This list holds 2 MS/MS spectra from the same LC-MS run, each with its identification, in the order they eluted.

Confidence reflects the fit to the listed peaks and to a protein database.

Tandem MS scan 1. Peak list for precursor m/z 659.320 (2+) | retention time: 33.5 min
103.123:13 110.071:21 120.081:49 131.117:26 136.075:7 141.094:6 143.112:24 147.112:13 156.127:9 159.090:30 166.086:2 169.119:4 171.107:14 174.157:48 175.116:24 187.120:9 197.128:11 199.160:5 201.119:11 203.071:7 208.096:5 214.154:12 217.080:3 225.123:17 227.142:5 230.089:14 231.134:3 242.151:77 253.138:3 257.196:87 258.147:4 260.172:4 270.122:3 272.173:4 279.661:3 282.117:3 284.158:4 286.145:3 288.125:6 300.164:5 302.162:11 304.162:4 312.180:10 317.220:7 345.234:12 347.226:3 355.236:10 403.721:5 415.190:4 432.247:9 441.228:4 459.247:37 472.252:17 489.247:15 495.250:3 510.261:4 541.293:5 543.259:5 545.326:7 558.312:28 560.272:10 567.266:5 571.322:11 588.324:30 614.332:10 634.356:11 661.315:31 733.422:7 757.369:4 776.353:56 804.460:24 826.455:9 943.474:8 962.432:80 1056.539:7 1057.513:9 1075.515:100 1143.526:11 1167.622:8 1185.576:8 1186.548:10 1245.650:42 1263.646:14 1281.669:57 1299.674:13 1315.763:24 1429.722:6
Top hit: LEIWDTAGQER (probable, 90%)
Chemical formula: C57H88N16O20
Residues the ladder does not order: L1-E2, G8-Q9
Peaks accounted for: 159.090 is imm(W); 175.116 is y1; 225.123 is b2-H2O; 286.145 is y2-H2O; 304.162 is y2; 415.190 is y3-NH3; 489.247 is y4; 543.259 is y5-NH3; 560.272 is y5; 661.315 is y6; 776.353 is y7; 962.432 is y8; 1057.513 is y9-H2O; 1075.515 is y9; 1143.526 is b10; 1186.548 is y10-H2O

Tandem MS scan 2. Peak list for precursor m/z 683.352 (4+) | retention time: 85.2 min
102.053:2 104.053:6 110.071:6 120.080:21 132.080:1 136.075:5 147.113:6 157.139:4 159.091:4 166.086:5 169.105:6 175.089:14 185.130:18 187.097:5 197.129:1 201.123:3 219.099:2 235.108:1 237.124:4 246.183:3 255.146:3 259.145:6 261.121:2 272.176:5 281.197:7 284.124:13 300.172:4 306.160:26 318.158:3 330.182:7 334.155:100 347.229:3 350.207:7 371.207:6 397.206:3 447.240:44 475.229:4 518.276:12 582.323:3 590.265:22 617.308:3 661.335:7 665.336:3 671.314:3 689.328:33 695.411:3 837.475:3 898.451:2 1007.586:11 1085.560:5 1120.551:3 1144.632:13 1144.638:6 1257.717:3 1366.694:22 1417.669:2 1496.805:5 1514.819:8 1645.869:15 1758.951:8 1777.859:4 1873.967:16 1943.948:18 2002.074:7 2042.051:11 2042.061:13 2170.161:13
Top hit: KGSMADVPADLMEQIHGLETLFTVK (secure, 99%)
Chemical formula: C120H196N30O38S2
Residues the ladder does not order: K1-A5, P8-A9, E13-Q14, G17-L18, E19-F22
Peaks accounted for: 104.053 is imm(M); 110.071 is imm(H); 120.080 is imm(F); 147.113 is y1; 246.183 is y2; 255.146 is b3-H2O; 284.124 is internal PAD; 347.229 is y3; 397.206 is internal PADL; 447.240 is a5; 475.229 is b5; 590.265 is b6; 661.335 is a7; 671.314 is b7-H2O; 689.328 is b7; 837.475 is y7; 1007.586 is y9; 1144.638 is y10; 1257.717 is y11; 1496.805 is y13-H2O; 1514.819 is y13; 1645.869 is y14; 1758.951 is y15; 1873.967 is y16; 2042.061 is y18

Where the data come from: Proteins were cut into peptides with trypsin.